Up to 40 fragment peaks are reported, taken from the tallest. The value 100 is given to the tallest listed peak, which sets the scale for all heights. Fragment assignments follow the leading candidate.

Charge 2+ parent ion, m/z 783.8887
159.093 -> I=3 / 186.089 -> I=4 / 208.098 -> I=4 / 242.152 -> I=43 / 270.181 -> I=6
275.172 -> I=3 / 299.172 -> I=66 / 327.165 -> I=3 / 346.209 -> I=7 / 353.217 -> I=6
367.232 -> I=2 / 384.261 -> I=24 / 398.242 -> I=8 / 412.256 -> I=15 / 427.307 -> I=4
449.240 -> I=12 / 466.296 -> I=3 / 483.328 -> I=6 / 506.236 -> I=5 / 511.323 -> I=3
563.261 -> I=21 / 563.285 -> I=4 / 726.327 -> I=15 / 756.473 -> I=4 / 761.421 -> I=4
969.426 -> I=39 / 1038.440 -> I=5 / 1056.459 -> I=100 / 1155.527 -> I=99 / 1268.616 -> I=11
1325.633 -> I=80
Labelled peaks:
275.172 y2 +QK
346.209 y3 +A
506.236 y4 +C[Carbamidomethyl]
563.261 y5 +G
726.327 y6 +Y
969.426 y8 +WG
1056.459 y9 +S
1155.527 y10 +V
1268.616 y11 +I
1325.633 y12 +G
242.152 b2 +LQ
299.172 b3 +G
412.256 b4 +I
511.323 b5 +V
1038.440 y9-H2O
384.261 a4
483.328 a5
186.089 QG internal
270.181 GIV internal
398.242 QGIV internal
159.093 immonium W
Proposed peptides:
#1 LQGIVSWGYGC[Carbamidomethyl]AQK (high, 99%)
Formula: C70H107N19O20S | Error: -2.0 ppm | Backbone bonds with an ion: 10 of 13 | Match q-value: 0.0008 | Neutral mass: 1565.763 Da | Cleavage: one end was not made by the enzyme | Order not fixed by the main ion series: L1-Q2, W7-G8, Q13-K14

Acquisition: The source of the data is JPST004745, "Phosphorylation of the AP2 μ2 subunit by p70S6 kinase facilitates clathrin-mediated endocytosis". Sample source (organism): Rattus rattus. The digestion used trypsin. The experiment used LTQ Orbitrap Elite as its mass spectrometer.